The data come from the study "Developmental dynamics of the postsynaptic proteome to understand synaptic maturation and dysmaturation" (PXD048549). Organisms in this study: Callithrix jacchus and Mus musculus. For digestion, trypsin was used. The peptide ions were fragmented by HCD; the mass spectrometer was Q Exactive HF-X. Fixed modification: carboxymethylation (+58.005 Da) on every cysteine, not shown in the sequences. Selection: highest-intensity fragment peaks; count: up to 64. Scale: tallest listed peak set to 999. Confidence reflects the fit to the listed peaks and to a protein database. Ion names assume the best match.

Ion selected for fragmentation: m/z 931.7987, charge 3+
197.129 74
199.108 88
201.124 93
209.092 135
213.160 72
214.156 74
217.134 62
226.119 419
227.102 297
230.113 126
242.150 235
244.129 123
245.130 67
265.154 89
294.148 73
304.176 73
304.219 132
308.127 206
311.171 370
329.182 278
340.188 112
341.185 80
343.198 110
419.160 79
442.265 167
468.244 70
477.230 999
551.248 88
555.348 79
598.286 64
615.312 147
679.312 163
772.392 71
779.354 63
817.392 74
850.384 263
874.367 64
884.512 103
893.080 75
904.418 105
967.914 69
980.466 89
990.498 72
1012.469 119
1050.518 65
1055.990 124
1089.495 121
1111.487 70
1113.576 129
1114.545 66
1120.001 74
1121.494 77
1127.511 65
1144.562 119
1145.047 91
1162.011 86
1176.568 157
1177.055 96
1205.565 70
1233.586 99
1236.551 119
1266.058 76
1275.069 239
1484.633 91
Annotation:
b2 201.124
y2 294.148
b3-H2O 311.171
b3 329.182
int TQI 343.198
b4 442.265
y4 551.248
b5 555.348
y5-CH4SO 615.312
y5 679.312
y16++ 1012.469
y17++ 1055.990
y18-NH3++ 1111.487
b19-NH3++ 1113.576
y18++ 1120.001
y19-CH4SO++ 1144.562
y19++ 1176.568
Peptide call: VTQILQSPAFREDLECLIQEQM[+15.9949]K, 90%
PTMs: oxidation on M22
Calculated mass: 2792.3725 Da
Matched intensity: 28%
Backbone bonds with an ion: 9 of 22
Precursor neutral mass: 2792.374 Da